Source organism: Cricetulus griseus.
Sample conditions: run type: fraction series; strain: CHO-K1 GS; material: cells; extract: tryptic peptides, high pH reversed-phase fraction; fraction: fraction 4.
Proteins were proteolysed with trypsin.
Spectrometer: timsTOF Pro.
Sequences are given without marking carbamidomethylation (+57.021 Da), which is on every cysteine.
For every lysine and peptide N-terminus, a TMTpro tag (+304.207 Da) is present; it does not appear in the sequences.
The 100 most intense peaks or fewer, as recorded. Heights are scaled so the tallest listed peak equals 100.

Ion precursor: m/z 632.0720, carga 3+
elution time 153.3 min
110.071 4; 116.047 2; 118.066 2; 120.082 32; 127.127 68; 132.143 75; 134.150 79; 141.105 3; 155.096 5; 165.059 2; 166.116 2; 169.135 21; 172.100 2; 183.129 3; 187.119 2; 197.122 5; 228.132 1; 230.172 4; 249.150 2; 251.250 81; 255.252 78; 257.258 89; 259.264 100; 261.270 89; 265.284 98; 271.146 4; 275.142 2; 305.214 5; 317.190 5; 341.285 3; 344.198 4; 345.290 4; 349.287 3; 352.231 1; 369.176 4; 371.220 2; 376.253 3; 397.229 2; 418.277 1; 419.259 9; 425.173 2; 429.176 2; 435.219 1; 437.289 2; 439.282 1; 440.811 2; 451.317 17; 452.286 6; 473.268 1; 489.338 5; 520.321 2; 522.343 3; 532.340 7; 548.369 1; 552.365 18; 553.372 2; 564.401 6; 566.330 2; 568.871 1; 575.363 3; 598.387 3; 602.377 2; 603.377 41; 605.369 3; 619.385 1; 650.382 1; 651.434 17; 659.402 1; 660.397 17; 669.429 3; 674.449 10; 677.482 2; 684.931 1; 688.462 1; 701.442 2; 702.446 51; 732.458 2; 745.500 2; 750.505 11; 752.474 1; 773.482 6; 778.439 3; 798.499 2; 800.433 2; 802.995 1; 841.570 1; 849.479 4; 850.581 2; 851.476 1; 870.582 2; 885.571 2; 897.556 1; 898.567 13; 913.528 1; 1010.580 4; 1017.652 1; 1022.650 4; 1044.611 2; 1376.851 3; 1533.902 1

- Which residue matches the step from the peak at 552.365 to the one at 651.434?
  The gap is 99.069, which matches valine (V), residue mass 99.068.

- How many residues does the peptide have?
  Its length is 12 residues.

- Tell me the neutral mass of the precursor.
  (m/z − 1.00728) × 3 = 1893.194 Da.

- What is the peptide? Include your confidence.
  ALNVPVFVVVTK (prob. 99%)

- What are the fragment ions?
  120.082 is imm F, 127.127 is reporter, 132.143 is reporter, 134.150 is reporter, 305.214 is tag ion, 344.198 is int. PVF, 376.253 is b(1), 451.317 is y(1), 489.338 is b(2), 552.365 is y(2), 553.372 is y(2) M+1, 603.377 is b(3), 651.434 is y(3), 674.449 is a(4), 702.446 is b(4), 750.505 is y(4), 898.567 is b(6)